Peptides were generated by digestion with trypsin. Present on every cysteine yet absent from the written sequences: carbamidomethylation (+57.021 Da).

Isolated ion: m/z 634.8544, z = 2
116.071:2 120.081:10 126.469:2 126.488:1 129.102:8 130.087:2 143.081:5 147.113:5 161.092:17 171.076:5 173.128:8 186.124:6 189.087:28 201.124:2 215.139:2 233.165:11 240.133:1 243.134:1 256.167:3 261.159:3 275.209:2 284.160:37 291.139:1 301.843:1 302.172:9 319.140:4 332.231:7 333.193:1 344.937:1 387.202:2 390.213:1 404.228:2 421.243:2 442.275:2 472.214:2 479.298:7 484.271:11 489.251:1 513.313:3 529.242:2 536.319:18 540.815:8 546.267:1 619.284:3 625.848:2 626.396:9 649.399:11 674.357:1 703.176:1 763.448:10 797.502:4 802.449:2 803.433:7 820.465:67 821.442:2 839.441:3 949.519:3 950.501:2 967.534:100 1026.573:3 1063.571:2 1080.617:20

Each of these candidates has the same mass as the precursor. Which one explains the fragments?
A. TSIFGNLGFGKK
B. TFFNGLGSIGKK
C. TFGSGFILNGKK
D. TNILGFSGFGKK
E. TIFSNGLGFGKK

A (TSIFGNLGFGKK). Matched ions (b and y): 14 for A, 3 for B, 3 for C, 5 for D and 8 for E.

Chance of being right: 0.99
Peak labels:
mz,ion
120.081,immonium F
129.102,y1-18
130.087,y1-17
147.113,y1
161.092,a2
171.076,b2-18
173.128,int. SI-28
186.124,int. GK
189.087,b2
201.124,int. SI
233.165,int. IF-28
261.159,int. IF
275.209,y2
284.160,b3-18
302.172,b3
319.140,int. FGN
332.231,y3
333.193,int. FGK
390.213,int. GFGK
479.298,y4
484.271,y9^2
536.319,y5
540.815,y10^2
625.848,p-18^2
649.399,y6
763.448,y7
803.433,y8-17
820.465,y8
950.501,y9-17
967.534,y9
1080.617,y10